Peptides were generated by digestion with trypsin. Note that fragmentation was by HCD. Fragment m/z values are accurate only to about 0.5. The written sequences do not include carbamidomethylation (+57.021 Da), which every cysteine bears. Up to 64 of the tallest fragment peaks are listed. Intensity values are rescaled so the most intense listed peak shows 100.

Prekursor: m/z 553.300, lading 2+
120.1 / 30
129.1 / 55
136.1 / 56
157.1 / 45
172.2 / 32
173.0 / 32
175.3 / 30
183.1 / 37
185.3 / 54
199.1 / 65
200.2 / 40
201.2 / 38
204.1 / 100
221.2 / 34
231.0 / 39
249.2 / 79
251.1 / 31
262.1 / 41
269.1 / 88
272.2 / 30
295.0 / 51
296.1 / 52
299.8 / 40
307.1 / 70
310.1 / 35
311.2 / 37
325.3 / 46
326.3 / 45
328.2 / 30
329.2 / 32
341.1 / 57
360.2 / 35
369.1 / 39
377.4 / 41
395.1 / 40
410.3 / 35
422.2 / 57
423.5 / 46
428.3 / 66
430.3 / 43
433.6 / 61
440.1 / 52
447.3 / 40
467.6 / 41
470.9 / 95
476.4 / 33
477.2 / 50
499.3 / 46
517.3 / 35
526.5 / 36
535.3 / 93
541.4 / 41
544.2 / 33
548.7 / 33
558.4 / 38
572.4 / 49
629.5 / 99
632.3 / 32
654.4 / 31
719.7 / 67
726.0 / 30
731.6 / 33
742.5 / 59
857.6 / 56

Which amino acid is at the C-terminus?
Lysine (K).

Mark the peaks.
y2	204.1
y4	430.3
y5	558.4
y6	629.5
y7	742.5
y8	857.6
b2	249.2
b4	477.2
a1	120.1
a2	221.2
precursor-H2O^2	544.2

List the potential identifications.
M(+15.99)TDIAQLLGK
Estimated confidence: firm, 99%

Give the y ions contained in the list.
y2, y4, y5, y6, y7 and y8.

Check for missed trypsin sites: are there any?
None.

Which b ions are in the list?
b2 and b4.

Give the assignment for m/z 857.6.
The peak at m/z 857.6 is assigned to y8, which represents the last 8 residues (DIAQLLGK), charge 1+.